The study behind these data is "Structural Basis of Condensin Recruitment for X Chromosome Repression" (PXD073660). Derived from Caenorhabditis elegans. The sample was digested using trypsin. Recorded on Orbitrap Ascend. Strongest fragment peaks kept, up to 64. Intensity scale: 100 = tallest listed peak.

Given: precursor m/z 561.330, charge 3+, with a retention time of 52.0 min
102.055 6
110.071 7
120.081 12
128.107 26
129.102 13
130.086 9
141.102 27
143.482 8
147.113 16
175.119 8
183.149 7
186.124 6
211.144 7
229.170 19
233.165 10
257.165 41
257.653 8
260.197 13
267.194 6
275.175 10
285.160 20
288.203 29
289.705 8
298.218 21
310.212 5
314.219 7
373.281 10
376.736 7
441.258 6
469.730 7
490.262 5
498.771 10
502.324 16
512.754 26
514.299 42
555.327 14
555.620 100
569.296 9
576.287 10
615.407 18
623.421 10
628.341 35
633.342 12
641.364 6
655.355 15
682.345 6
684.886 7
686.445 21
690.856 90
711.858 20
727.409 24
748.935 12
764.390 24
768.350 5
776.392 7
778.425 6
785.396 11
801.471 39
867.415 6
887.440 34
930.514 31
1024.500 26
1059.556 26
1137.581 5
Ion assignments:
m/z 102.055: imm E
m/z 129.102: y(1)-H2O
m/z 130.086: y(1)-NH3
m/z 147.113: y(1)
m/z 260.197: y(2)
m/z 310.212: int PLV
m/z 314.219: b(2)
m/z 373.281: y(3)
m/z 376.736: b(6)^2+
m/z 441.258: b(7)^2+
m/z 490.262: b(8)-NH3^2+
m/z 498.771: b(8)^2+
m/z 502.324: y(4)
m/z 555.327: p-H2O^3+
m/z 615.407: y(5)
m/z 623.421: b(5)
m/z 655.355: b(11)^2+
m/z 684.886: y(12)^2+
m/z 686.445: y(6)
m/z 748.935: y(13)^2+
m/z 801.471: y(7)
m/z 930.514: y(8)
m/z 1059.556: y(9)
Shortlist: {"K(+57.02)KPLVEEDALEILK": "uncertain, 45%", "(+57.02)-KKPLVEEDALEILK": "uncertain, 40%"}
Positional isomers that this scan does not fully resolve.
Source protein: Condensin complex subunit capg-1 (capg-1, G5EFJ4)
Species: Caenorhabditis elegans
Measured neutral mass: 1680.968 Da